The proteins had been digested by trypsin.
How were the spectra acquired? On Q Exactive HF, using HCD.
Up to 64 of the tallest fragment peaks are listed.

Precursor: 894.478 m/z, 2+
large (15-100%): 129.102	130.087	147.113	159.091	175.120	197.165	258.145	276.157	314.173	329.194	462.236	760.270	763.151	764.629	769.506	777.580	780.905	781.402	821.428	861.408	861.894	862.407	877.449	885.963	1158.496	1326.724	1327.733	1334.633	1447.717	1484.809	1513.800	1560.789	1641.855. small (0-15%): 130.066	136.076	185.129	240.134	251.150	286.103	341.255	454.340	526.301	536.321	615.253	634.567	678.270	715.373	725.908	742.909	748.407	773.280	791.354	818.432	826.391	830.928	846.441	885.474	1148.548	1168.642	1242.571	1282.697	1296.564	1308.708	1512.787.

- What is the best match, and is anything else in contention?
  KVIIWREENGTWEK
Estimated confidence: high
Runners-up: none

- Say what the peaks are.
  {"y1": 147.11, "y2": 276.16, "y3": 462.24, "y9": 1148.55, "y10": 1334.63, "y11": 1447.72, "y12": 1560.79, "y12++": 780.91, "b3": 341.26, "b4": 454.34, "b9": 1168.64, "b11": 1326.72, "b12": 1512.79, "b13": 1641.86, "b13++": 821.43, "y1-H2O": 129.10, "y1-NH3": 130.09, "y2-H2O": 258.15, "b11-H2O": 1308.71, "b12-NH3++": 748.41, "a12": 1484.81, "parent-H2O++": 885.47, "parent-NH3++": 885.96, "imm(W)": 159.09, "y12++ isotope": 781.40, "b11 isotope": 1327.73}

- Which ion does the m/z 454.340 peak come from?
  Ion: b4. m/z: 454.340. Corresponds to the first 4 residues (KVII), charge 1+.

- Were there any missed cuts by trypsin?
  2, C-terminal to K1 and R6.

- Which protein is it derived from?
  Protein SEC13 homolog (SEC13, P55735), residues 82 to 95.